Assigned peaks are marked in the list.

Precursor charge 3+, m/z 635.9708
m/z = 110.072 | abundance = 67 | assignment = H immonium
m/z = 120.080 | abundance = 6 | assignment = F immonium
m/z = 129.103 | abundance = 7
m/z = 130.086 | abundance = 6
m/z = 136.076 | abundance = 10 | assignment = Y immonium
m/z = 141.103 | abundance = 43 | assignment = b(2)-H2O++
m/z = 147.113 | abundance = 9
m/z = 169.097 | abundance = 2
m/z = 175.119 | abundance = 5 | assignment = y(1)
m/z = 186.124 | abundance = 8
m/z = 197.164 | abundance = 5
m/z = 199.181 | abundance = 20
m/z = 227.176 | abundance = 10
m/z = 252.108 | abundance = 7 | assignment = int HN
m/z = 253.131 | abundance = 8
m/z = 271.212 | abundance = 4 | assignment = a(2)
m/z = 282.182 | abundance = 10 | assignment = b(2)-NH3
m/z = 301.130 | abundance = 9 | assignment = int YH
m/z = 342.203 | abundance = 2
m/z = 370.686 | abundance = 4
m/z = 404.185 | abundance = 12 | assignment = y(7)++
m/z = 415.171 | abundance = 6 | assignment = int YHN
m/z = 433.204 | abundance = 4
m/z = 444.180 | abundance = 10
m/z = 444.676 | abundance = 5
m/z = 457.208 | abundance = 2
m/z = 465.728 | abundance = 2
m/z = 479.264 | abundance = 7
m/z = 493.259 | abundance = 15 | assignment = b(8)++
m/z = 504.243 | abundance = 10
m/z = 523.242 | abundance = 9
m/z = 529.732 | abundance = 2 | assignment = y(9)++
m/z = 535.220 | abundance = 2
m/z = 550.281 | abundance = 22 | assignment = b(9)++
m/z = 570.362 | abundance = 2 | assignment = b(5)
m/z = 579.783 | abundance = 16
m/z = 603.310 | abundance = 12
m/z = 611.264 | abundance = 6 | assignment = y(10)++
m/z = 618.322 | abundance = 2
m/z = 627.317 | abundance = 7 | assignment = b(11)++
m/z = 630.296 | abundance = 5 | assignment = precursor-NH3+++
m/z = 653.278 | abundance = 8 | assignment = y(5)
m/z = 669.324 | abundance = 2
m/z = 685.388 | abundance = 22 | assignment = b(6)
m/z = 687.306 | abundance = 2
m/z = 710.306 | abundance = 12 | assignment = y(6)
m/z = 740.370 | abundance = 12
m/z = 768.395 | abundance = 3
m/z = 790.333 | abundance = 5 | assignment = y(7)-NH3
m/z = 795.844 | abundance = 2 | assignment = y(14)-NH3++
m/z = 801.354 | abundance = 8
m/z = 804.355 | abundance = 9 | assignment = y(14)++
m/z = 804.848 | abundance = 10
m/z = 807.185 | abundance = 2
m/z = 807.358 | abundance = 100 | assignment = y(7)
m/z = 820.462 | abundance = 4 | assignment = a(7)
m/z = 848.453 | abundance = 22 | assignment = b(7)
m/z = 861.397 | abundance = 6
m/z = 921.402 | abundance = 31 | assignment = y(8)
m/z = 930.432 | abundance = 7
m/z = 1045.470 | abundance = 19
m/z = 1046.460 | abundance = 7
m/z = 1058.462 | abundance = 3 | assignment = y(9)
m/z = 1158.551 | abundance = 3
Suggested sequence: K(cam)LSALDYHNPGGFNC(cam)R (85%); (cam)-KLSALDYHNPGGFNC(cam)R (5%)
These differ only in where the modification sits.
Mods: carbamidomethylation on K1 and carbamidomethylation on C15
Elemental formula: C82H124N26O25S
Precursor mass error: -2.4 ppm
Observed mass: 1904.891 Da

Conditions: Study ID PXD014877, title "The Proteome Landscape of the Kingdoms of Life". Sample details: organism: Gallus gallus; fraction: high-pH fraction 7. Proteins were cut into peptides with trypsin. MS instrument: Q Exactive | fragmentation: HCD.